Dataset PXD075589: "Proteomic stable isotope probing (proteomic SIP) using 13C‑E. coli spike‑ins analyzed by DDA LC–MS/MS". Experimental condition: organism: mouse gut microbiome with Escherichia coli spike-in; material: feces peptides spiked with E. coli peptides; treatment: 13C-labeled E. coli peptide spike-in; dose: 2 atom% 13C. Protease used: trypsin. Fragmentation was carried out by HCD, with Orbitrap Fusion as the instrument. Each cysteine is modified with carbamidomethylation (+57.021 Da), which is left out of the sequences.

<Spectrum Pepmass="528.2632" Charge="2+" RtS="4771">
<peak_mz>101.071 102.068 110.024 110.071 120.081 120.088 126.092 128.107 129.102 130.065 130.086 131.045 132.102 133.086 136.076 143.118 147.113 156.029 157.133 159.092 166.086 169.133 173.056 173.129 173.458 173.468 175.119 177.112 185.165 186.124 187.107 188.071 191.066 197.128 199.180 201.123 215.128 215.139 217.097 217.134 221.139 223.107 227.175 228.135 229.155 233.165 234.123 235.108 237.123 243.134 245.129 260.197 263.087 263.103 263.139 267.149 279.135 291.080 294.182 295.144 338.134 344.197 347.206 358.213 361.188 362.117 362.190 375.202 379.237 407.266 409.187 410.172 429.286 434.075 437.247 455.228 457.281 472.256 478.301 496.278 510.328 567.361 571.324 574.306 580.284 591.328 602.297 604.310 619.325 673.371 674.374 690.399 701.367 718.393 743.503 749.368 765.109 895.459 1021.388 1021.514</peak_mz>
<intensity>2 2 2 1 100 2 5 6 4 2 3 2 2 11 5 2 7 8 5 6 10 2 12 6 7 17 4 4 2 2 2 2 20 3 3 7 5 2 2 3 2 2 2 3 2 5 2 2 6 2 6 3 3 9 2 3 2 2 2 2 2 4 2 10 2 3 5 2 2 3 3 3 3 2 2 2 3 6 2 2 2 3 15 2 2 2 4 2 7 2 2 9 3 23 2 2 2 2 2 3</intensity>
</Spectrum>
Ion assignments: 191.066 -> y2+ +DG; 338.134 -> y3+ +F; 197.128 -> b2+ +VP; 344.197 -> b3+ +F; 457.281 -> b4+ +I; 571.324 -> b5+ +N; 718.393 -> b6+ +F; 173.056 -> y2-H2O+; 701.367 -> b6-NH3+; 169.133 -> a2+; 429.286 -> a4+; 690.399 -> a6+; 358.213 -> internal PFI; 375.202 -> internal FIN; 409.187 -> internal NFF; 410.172 -> internal FFD; 472.256 -> internal PFIN; 619.325 -> internal PFINF; 120.081 -> Imm-F
Plausible peptides:
1. VPFINFFDG	99%
PTMs: none
Backbone bonds with an ion: 6 of 8
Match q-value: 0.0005
Measured neutral mass: 1054.512 Da